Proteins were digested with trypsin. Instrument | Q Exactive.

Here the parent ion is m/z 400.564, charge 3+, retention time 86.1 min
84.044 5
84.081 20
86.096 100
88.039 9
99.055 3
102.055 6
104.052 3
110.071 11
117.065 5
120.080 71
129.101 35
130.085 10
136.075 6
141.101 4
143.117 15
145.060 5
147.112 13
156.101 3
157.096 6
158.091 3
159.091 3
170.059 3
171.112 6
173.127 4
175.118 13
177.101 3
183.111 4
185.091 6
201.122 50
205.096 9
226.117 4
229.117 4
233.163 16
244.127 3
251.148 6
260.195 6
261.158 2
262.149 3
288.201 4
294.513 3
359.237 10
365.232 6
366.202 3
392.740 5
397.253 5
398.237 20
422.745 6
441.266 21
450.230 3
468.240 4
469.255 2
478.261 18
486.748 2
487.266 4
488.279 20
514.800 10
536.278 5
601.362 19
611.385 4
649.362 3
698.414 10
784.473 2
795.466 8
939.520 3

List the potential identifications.
LFGSPSTLHLK [99%]

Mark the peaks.
84.08	immonium K-17
86.10	immonium L/I
110.07	immonium H
117.07	internal-GS-28
120.08	immonium F
129.10	y1-18
130.09	y1-17
145.06	internal-GS
147.11	y1
157.10	internal-SP-28
177.10	internal-FG-28
185.09	internal-SP
205.10	internal-FG
233.16	a2
251.15	internal-LH
260.20	y2
261.16	b2
397.25	y3
398.24	y7^2
536.28	internal-PSTLH
611.39	y5
649.36	internal-PSTLHL
698.41	y6
795.47	y7
939.52	y9

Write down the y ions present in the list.
y1, y2, y3, y5, y6, y7 and y9.

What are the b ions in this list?
b2.

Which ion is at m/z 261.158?
m/z 261.158 corresponds to b2, i.e. the first 2 residues (LF), charge 1+.

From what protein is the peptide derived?
Tubulin-specific chaperone C (TBCC, A0A671X8M0), residues 212 to 222.